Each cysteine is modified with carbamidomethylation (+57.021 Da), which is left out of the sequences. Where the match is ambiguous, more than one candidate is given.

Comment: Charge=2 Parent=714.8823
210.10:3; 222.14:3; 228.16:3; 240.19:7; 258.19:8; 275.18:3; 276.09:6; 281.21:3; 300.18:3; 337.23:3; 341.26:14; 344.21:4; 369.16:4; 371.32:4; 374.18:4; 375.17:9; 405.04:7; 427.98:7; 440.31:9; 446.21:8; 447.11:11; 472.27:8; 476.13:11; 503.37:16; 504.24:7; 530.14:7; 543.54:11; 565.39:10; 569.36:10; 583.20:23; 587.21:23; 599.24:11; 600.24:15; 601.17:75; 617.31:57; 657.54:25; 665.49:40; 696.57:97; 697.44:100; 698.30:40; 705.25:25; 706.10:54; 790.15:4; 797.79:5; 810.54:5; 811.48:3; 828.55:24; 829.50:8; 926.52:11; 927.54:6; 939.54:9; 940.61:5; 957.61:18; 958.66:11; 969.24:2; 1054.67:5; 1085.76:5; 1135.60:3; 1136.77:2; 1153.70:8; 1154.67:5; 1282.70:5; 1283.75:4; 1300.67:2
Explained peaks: b(6)-NH3 or y(6)-H2O = 697.44, b(5) = 601.17, precursor-H2O^2 = 706.10, y(11)^2 = 657.54, y(7) = 828.55, b(5)-H2O = 583.20, y(8) = 957.61, y(4) = 503.37, b(8) = 926.52, y(8)+i = 958.66, y(9)^2 = 543.54, y(3) = 375.17, y(8)-H2O = 939.54, y(2)-H2O = 258.19, b(10) = 1153.70, b(4) = 472.27, y(7)+i = 829.50, y(4)+i = 504.24, b(8)+i = 927.54, y(2) = 276.09, b(10)+i = 1154.67, y(7)-H2O = 810.54, b(9) = 1054.67, b(11) = 1282.70, y(9) = 1085.76, b(3) = 344.21, b(11)+i = 1283.75, b(10)-H2O = 1135.60
What it could be:
1. DVEKELPDKVEK [99%]
Intensity explained: 50%
Cleavages seen: 8 of 11
Observed mass: 1427.750 Da
Order taken from the database: V2-E3, L6-D8

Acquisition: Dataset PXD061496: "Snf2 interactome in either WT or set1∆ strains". This one is from Saccharomyces cerevisiae. The sample: material: Snf2-GFP affinity purification; extract: GFP nanobody pull-down, in-gel trypsin digest. Proteolytic enzyme: trypsin. Data were collected on Orbitrap Fusion. Expect fragment mass errors of up to 0.5 m/z.